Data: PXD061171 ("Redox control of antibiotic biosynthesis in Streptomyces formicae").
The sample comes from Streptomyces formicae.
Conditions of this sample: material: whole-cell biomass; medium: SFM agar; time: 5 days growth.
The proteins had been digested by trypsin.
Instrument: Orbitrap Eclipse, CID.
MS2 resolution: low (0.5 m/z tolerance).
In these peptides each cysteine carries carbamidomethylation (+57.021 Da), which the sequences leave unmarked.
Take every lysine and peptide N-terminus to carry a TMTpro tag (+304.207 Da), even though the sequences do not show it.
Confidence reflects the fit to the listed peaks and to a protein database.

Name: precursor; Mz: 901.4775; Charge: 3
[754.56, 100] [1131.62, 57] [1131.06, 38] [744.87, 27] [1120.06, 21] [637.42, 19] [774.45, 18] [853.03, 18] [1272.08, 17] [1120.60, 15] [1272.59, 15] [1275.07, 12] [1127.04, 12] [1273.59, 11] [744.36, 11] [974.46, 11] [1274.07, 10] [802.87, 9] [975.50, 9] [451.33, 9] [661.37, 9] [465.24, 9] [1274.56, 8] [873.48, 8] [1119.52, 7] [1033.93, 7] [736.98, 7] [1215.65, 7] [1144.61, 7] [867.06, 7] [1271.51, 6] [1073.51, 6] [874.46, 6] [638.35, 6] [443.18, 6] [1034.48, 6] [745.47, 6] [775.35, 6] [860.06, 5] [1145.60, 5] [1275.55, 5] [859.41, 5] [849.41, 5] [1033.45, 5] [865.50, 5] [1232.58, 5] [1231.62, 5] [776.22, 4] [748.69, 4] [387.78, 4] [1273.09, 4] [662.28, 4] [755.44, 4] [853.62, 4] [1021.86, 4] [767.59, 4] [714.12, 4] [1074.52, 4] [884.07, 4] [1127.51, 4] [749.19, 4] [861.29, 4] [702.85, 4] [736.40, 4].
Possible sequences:
1. CPVLVENDANAAAVAEHWK [0.99]
Mods: only the fixed ones; Formula: C107[13C]14H190N28[15N]4O35S; Theoretical neutral mass: 2701.4143 Da; Matched intensity: 29%; Measured neutral mass: 2701.411 Da
Matched peaks: y1 (451.33), b1 (465.24), y2 (637.42), y2 isotope (638.35), b3 (661.37), b3 isotope (662.28), y11 2+ (736.40), b11 2+ (744.87), y3 or b4 (774.45), b5 (873.48), y5 (974.46), b17 2+ (1033.45), y6 (1073.51), y6 isotope (1074.52), y18 2+ (1120.06), b18 2+ (1127.04), y7 (1144.61), y7 isotope (1145.60), y8 (1215.65), b8 (1231.62)